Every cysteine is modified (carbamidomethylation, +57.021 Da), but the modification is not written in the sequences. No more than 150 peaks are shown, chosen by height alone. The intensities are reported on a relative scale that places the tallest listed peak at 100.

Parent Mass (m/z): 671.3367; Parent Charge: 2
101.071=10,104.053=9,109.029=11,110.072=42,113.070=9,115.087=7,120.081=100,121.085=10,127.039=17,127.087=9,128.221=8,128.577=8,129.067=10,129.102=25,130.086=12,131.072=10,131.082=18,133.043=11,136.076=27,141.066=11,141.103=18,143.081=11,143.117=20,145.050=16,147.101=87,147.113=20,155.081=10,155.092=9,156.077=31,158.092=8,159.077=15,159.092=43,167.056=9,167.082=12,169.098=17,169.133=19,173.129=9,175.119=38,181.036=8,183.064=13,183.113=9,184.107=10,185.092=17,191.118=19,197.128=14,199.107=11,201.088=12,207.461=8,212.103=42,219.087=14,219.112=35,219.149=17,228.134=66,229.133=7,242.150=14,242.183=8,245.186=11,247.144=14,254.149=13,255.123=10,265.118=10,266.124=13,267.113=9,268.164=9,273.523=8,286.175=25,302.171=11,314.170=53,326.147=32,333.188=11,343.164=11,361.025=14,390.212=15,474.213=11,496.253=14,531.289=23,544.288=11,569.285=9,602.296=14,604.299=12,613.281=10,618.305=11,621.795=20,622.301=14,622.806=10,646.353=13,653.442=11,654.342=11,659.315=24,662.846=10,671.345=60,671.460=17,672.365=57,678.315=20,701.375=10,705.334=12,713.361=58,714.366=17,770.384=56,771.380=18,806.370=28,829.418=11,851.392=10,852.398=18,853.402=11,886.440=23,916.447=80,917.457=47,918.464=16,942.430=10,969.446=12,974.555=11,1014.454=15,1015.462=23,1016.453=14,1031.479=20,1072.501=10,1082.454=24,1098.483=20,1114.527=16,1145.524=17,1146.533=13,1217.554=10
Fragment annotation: 147.113 y1 +K, 333.188 y2 +W, 390.212 y3 +G, 713.361 y6 +PPE, 770.384 y7 +G, 1031.479 y9 +NF, 1145.524 y10 +N, 621.795 y11 2+ +P, 197.128 b2 +VP, 129.102 y1-H2O, 130.086 y1-NH3, 1014.454 y9-NH3, 613.281 y11-NH3 2+, 806.370 b8-NH3, 169.133 a2, 326.147 int. PNN, 120.081 Imm-F, 159.092 Imm-W, 121.085 Imm-F M+1, 622.301 y11 2+ M+1, 622.806 y11 2+ M+2, 714.366 y6 M+1, 1146.533 y10 M+1
Proposed peptide: VPNNFGPPEGWK
Est. probability: 0.99
PTMs: none | Calculated mass: 1340.6513 Da | Mass error: +5.6 ppm | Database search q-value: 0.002 | Source protein: DUF4476 domain-containing protein (CHLRE_10g424600v5, A0A2K3D9F4) | Protein positions: 1401-1412 | Taxon: Chlamydomonas reinhardtii | Precursor neutral mass: 1340.659 Da | Residues whose order the peaks leave open: N4-F5, P7-E9

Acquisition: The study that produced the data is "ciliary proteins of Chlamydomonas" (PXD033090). Material from Chlamydomonas reinhardtii was analysed. Sample conditions: strain: 21gr (CC-1690, mt+); genotype: wild type; material: cilia. The proteins underwent trypsin digestion. Run on Q Exactive HF, fragmented with HCD.